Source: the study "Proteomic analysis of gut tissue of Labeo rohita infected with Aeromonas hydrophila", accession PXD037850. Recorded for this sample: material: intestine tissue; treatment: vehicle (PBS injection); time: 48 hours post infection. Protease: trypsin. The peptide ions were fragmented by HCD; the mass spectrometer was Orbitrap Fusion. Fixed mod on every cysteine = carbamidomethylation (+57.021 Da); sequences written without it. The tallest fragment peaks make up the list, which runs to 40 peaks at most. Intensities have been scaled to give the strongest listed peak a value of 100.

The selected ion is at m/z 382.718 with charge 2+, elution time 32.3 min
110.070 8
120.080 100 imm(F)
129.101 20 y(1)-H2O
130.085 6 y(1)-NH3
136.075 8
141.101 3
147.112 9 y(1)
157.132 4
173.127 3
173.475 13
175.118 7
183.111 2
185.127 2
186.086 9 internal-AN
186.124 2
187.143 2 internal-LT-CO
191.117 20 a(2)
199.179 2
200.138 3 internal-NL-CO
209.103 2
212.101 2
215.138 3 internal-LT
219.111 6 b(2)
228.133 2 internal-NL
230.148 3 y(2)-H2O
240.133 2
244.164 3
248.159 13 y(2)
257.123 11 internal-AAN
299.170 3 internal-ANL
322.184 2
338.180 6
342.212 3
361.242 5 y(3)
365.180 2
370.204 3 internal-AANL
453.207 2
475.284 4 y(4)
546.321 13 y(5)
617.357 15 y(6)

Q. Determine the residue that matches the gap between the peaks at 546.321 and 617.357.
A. The spacing of 71.036 matches alanine (A), whose residue mass is 71.037.

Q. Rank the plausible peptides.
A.
1. FAANLTK (prob. 0.99)

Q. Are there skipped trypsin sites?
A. Count: 0.

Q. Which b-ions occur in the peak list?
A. b2.

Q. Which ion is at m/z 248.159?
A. The ion observed at m/z 248.159 is y(2). It represents the last 2 residues (TK), charge 1+.